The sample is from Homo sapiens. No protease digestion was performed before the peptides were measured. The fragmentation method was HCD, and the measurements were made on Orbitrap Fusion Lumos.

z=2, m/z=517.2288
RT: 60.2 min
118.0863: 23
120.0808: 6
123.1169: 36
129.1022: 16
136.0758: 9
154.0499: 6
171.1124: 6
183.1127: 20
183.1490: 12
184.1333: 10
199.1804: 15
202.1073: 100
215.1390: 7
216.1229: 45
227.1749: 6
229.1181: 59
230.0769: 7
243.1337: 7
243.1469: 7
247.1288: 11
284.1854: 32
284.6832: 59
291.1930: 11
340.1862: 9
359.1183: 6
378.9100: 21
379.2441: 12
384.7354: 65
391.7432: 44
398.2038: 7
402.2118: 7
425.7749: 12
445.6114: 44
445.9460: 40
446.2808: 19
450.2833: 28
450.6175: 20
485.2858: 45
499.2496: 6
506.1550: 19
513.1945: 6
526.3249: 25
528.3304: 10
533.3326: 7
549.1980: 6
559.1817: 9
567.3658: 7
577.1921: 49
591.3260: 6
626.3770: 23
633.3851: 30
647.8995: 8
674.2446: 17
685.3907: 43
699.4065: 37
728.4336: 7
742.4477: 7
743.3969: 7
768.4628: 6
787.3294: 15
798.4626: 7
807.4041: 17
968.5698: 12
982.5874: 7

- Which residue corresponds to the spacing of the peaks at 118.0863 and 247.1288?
  gap=129.0425; residue=glutamate (E); residue mass=129.0426

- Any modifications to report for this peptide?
  Yes: oxidation on M4.

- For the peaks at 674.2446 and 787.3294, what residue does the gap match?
  They sit 113.0848 apart, and that matches leucine or isoleucine (L/I) (residue mass 113.0841).

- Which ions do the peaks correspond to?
  * 118.0863 = y1
* 247.1288 = y2
* 230.0769 = b2
* 359.1183 = b3
* 506.1550 = b4
* 577.1921 = b5
* 674.2446 = b6
* 787.3294 = b7
* 229.1181 = y2-H2O
* 513.1945 = b5-CH4SO
* 559.1817 = b5-H2O
* 549.1980 = a5

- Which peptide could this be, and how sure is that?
  NDEM[Oxidation]APIEV 99%

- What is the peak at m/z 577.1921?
  Assignment for m/z 577.1921: b5, i.e. the first 5 residues (NDEMA), charge 1+.

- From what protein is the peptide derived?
  3-ketoacyl-CoA thiolase, mitochondrial (ACAA2, P42765), residues 200 to 208.

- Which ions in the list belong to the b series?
  b2, b3, b4, b5, b6 and b7.

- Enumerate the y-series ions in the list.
  y1 and y2.